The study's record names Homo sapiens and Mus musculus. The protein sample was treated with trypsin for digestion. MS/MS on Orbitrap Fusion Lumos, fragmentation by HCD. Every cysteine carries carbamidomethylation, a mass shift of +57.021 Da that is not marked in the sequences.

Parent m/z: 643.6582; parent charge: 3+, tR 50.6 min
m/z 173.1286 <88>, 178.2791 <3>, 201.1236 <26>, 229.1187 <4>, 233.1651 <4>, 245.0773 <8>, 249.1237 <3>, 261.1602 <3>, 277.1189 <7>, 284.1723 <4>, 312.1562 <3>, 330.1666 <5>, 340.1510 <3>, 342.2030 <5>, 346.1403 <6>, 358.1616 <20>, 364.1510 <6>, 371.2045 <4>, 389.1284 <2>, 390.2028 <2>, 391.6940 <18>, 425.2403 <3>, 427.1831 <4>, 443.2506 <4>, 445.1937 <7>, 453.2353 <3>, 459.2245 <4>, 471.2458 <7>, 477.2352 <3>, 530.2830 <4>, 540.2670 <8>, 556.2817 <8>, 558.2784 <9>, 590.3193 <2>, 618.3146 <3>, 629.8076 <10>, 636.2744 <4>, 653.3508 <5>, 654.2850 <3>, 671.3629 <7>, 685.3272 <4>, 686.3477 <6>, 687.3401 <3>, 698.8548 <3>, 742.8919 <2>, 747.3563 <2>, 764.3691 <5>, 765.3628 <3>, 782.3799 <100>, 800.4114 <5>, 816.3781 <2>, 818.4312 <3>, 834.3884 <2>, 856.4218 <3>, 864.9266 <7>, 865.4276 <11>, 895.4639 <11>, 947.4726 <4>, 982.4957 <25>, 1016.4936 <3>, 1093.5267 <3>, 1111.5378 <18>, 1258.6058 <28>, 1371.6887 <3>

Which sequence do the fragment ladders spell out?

The precursor's neutral mass is 1927.953 Da, given m/z 643.6582 and charge 3+.

Start at 19.018 (water plus a proton) and follow the y series from the C-terminus:
y2 284.1723: +265.1545 = a gap that could be H + K
y3 371.2045: +87.0322 = S
y5 556.2817: +185.0772 = a gap that could be A + N, or G + Q
y6 685.3272: +129.0455 = E
y7 782.3799: +97.0527 = P
y8 895.4639: +113.0840 = L/I
y9 982.4957: +87.0318 = S
y10 1111.5378: +129.0421 = E
y11 1258.6058: +147.0680 = F
y12 1371.6887: +113.0829 = L/I
Subtracting the last y ion from MH+: 557.27 = a gap, left open

b ladder (N-terminus first), start = proton (1.007):
b2 201.1236: +200.1163 = a gap that could be L/I + S, or T + V
b3 330.1666: +129.0430 = E
b4 445.1937: +115.0271 = D
b5 558.2784: +113.0847 = L/I
b6 671.3629: +113.0845 = L/I
b7 818.4312: +147.0683 = F
b8 947.4726: +129.0414 = E

The steps fix [200.1163 Da]EDLLFESLPE[185.0772 Da]S[265.1545 Da], where a mass stands for residues that they leave open. Mass does not tell L from I, so L stands for either.

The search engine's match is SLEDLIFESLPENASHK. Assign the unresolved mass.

- SL: calculated 200.116, observed 200.1163
- NA: calculated 185.080, observed 185.0772
- HK: calculated 265.154, observed 265.1545
Whole peptide: calculated 1927.953 Da, measured 1927.953.

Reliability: very high
Peak identities:
173.1286 → a2
201.1236 → b2
229.1187 → DL internal
233.1651 → IF-CO internal
245.0773 → ED internal
249.1237 → FE-CO internal
261.1602 → IF internal
277.1189 → FE internal
284.1723 → y2
312.1562 → b3-H2O
330.1666 → b3
340.1510 → LED-H2O internal
342.2030 → DLI internal
346.1403 → FES-H2O internal
358.1616 → LED internal
364.1510 → FES internal
371.2045 → y3
390.2028 → IFE internal
391.6940 → y7(2+)
427.1831 → b4-H2O
445.1937 → b4
471.2458 → LEDL internal
477.2352 → IFES internal
530.2830 → a5
540.2670 → b5-H2O
556.2817 → y5
558.2784 → b5
629.8076 → y11(2+)
636.2744 → PENASH internal
653.3508 → b6-H2O
671.3629 → b6
685.3272 → y6
686.3477 → y12(2+)
742.8919 → y13(2+)
764.3691 → y7-H2O
782.3799 → y7
800.4114 → y14(2+)
818.4312 → b7
864.9266 → y15(2+)
865.4276 → y15(2+)+i
895.4639 → y8
947.4726 → b8
982.4957 → y9
1016.4936 → b9-H2O
1093.5267 → y10-H2O
1111.5378 → y10
1258.6058 → y11
1371.6887 → y12